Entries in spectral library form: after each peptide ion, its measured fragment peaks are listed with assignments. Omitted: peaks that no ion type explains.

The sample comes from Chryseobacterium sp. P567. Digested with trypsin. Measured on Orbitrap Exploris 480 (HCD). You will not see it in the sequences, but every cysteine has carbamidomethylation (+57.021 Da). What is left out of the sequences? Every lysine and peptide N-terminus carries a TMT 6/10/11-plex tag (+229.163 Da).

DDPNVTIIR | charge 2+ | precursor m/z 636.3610
112.087 1 Imm-R-NH3
158.092 2 y1-NH3
175.119 28 y1
212.103 2 PN internal
215.139 1 TI internal
230.170 8 intact tag
271.176 8 y2-NH3
288.202 4 y2
311.171 3 PNV internal
345.197 12 b1
384.260 1 y3-NH3
401.287 2 y3
412.219 3 PNVT internal
460.223 68 b2
502.333 2 y4
525.302 2 PNVTI internal
557.275 2 b3
601.401 2 y5
627.356 5 parent-H2O++
627.850 3 parent-NH3++
671.319 17 b4
698.416 2 y6-NH3
715.443 1 y6
742.392 4 a5
770.386 10 b5
794.487 2 y7-H2O
795.470 3 y7-NH3
812.496 100 y7
843.437 1 a6
853.423 11 b6-H2O
871.434 17 b6
927.524 10 y8
956.522 2 a7
966.506 4 b7-H2O
984.518 9 b7
1097.599 4 b8
Confidence: near certain, 99%

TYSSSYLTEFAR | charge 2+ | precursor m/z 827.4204
120.080 29 Imm-F
136.075 64 Imm-Y
158.092 17 y1-NH3
175.119 58 y1
229.129 7 y2-NH3
230.170 100 intact tag
246.155 7 y2
303.222 15 a1
331.218 26 b1
376.197 7 y3-NH3
393.224 27 y3
466.285 8 a2
494.277 8 b2
522.265 6 y4
581.310 11 b3
623.312 5 y5
668.344 5 b4
719.363 5 y6-NH3
727.382 6 a5
737.365 11 b5-H2O
755.375 24 b5
818.911 31 parent-NH3++
899.461 5 y7
918.435 34 b6
1031.521 11 b7
1073.519 10 y9
1132.571 6 b8
1133.565 8 b8 13C
1142.551 5 y10-H2O
1160.553 16 y10
1161.560 19 y10 13C
1261.608 9 b9
1323.613 11 y11
Confidence: near certain, 99%

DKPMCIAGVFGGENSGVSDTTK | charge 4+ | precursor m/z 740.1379
115.050 5 GG internal
120.081 25 Imm-F
145.061 3 SG internal
157.097 3 GV internal
159.076 2 GE-CO internal
184.072 8 NS-H2O internal
187.071 7 GE internal
187.107 3 VS internal
202.082 11 NS internal
203.066 5 SD internal
205.097 5 FG internal
217.082 3 DT internal
226.082 5 EN-H2O internal
230.170 18 intact tag
241.093 3 NSG-H2O internal
244.093 9 EN internal
244.129 3 SGV internal
259.104 4 NSG internal
262.119 5 FGG internal
301.114 3 GEN internal
304.114 3 SDT internal
338.197 3 y4-H2O++
345.197 13 b1
351.732 4 b2++
358.135 4 GGEN internal
376.276 42 y1
381.713 3 y5-H2O++
391.161 4 FGGE internal
459.313 3 y2-H2O
465.778 3 b4++
477.323 47 y2
545.793 14 b5++
560.361 4 y3-H2O
578.371 45 y3
602.334 18 b6++
637.854 29 b7++
666.364 87 b8++
666.866 87 b8++ 13C
675.386 5 y4-H2O
693.398 37 y4
702.458 3 b2
715.898 83 b9++
716.400 100 b9++ 13C
762.419 19 y5-H2O
780.429 100 y5
789.432 31 b10++
789.933 43 b10++ 13C
817.942 17 b11++
818.444 29 b11++ 13C
846.453 20 b12++
846.954 31 b12++ 13C
879.499 8 y6
910.975 22 b13++
911.476 39 b13++ 13C
918.512 4 y7-H2O
936.519 12 y7
967.996 6 b14++
968.497 13 b14++ 13C
1003.007 5 b15-NH3++
1023.550 4 y8
1031.016 4 b16-H2O++
1031.517 9 b16-NH3++
1040.025 5 b16++
1090.574 3 b5
1203.667 3 b6
1274.698 5 b7
1331.723 5 b8
1332.724 5 b8 13C
1430.789 5 b9
1431.793 7 b9 13C
Confidence: near certain, 99%